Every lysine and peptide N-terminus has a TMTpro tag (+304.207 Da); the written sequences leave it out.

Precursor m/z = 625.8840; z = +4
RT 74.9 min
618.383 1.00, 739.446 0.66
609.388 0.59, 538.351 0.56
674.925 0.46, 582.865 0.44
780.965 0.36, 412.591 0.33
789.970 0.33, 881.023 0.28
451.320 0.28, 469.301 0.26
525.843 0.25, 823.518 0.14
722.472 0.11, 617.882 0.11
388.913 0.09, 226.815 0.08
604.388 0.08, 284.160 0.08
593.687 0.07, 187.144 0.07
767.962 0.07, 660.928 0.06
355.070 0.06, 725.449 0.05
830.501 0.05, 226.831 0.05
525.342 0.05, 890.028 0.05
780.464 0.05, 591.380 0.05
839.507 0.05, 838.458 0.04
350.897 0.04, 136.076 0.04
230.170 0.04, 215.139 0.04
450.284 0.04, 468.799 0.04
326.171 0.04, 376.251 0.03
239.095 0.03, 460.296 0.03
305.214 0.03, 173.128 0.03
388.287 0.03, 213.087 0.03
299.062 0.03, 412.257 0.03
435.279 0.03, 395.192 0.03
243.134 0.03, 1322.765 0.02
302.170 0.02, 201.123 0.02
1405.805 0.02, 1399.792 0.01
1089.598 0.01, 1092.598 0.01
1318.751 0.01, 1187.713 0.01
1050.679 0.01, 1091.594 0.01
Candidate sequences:
1. AEKINALETVTIASK | 99%
Calculated monoisotopic mass: 2499.5094 Da
Mass error: -1.0 ppm
Backbone bonds with an ion: 13 of 14
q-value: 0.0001
Ion assignments:
618.383 1.00 = b6^2, 739.446 0.66 = b8^2
609.388 0.59 = y3, 538.351 0.56 = y2
674.925 0.46 = b7^2, 582.865 0.44 = b5^2
780.965 0.36 = b9-18^2, 412.591 0.33 = ?
789.970 0.33 = b9^2, 881.023 0.28 = b11-18^2
451.320 0.28 = y1, 469.301 0.26 = b3^2
525.843 0.25 = b4^2, 823.518 0.14 = y5
722.472 0.11 = y4, 617.882 0.11 = ?
388.913 0.09 = ?, 226.815 0.08 = ?
604.388 0.08 = ?, 284.160 0.08 = int(TVT-18)
593.687 0.07 = ?, 187.144 0.07 = int(TI-28)
767.962 0.07 = ?, 660.928 0.06 = ?
355.070 0.06 = ?, 725.449 0.05 = ?
830.501 0.05 = b10-18^2, 226.831 0.05 = ?
525.342 0.05 = ?, 890.028 0.05 = b11^2
780.464 0.05 = ?, 591.380 0.05 = y3-18
839.507 0.05 = b10^2, 838.458 0.04 = ?
350.897 0.04 = ?, 136.076 0.04 = ?
230.170 0.04 = ?, 215.139 0.04 = int(TI)
450.284 0.04 = ?, 468.799 0.04 = ?
326.171 0.04 = ?, 376.251 0.03 = b1
239.095 0.03 = ?, 460.296 0.03 = b3-18^2
305.214 0.03 = tag ion, 173.128 0.03 = int(TV-28)
388.287 0.03 = ?, 213.087 0.03 = ?
299.062 0.03 = ?, 412.257 0.03 = int(INAL)
435.279 0.03 = ?, 395.192 0.03 = ?
243.134 0.03 = int(LE), 1322.765 0.02 = ?
302.170 0.02 = int(TVT), 201.123 0.02 = int(TV)
1405.805 0.02 = ?, 1399.792 0.01 = ?
1089.598 0.01 = ?, 1092.598 0.01 = ?
1318.751 0.01 = ?, 1187.713 0.01 = ?
1050.679 0.01 = b4, 1091.594 0.01 = ?

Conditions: The protease here was trypsin. Measured on Orbitrap Fusion Lumos.